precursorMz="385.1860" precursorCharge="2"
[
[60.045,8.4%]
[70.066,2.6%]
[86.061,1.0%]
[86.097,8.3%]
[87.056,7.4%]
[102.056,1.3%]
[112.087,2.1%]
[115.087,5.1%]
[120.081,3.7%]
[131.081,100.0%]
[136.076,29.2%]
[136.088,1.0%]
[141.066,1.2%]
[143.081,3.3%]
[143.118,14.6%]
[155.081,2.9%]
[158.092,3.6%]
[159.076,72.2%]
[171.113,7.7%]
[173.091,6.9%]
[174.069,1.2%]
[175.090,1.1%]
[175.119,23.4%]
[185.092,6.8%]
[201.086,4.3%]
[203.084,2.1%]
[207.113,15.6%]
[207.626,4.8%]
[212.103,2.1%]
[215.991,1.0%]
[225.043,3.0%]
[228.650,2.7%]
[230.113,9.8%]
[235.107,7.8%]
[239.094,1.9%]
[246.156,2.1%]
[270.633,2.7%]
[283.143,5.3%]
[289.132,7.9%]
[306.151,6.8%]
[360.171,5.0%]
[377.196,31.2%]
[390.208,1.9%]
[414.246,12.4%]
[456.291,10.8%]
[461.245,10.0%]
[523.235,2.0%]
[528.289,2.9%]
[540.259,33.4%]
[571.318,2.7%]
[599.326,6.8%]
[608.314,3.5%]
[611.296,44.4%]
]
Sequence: SAAYAMR
Probability correct: 98%
Calculated mass: 768.3589 Da; Precursor mass error: -1.8 ppm; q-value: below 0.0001; Source protein: S-adenosylmethionine synthase (metK, Q0RF87); Location: 287-293; Precursor neutral mass: 768.357 Da; Order not shown by the fragments: S1-A2, A5-M6
Peak assignments:
[
[60.045,8.4%] [a1]
[70.066,2.6%] [?]
[86.061,1.0%] [?]
[86.097,8.3%] [?]
[87.056,7.4%] [?]
[102.056,1.3%] [?]
[112.087,2.1%] [Imm-R-NH3]
[115.087,5.1%] [AA-CO internal]
[120.081,3.7%] [?]
[131.081,100.0%] [a2]
[136.076,29.2%] [Imm-Y]
[136.088,1.0%] [?]
[141.066,1.2%] [b2-H2O]
[143.081,3.3%] [AA internal]
[143.118,14.6%] [?]
[155.081,2.9%] [?]
[158.092,3.6%] [y1-NH3]
[159.076,72.2%] [b2]
[171.113,7.7%] [?]
[173.091,6.9%] [?]
[174.069,1.2%] [?]
[175.090,1.1%] [AM-CO internal]
[175.119,23.4%] [y1]
[185.092,6.8%] [?]
[201.086,4.3%] [?]
[203.084,2.1%] [AM internal]
[207.113,15.6%] [AY-CO internal]
[207.626,4.8%] [?]
[212.103,2.1%] [b3-H2O]
[215.991,1.0%] [?]
[225.043,3.0%] [?]
[228.650,2.7%] [?]
[230.113,9.8%] [b3]
[235.107,7.8%] [AY internal]
[239.094,1.9%] [?]
[246.156,2.1%] [?]
[270.633,2.7%] [y4++]
[283.143,5.3%] [?]
[289.132,7.9%] [y2-NH3]
[306.151,6.8%] [y5++]
[360.171,5.0%] [y3-NH3]
[377.196,31.2%] [y3]
[390.208,1.9%] [?]
[414.246,12.4%] [?]
[456.291,10.8%] [?]
[461.245,10.0%] [?]
[523.235,2.0%] [y4-NH3]
[528.289,2.9%] [?]
[540.259,33.4%] [y4]
[571.318,2.7%] [?]
[599.326,6.8%] [?]
[608.314,3.5%] [?]
[611.296,44.4%] [y5]
]

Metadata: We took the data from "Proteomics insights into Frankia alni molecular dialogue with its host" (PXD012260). The biological source of the sample is Frankia alni ACN14a. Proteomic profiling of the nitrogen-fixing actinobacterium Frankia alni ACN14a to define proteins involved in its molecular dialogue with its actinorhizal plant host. Conditions of this sample: strain: ACN14a. The protease here was trypsin. Spectra from Q Exactive.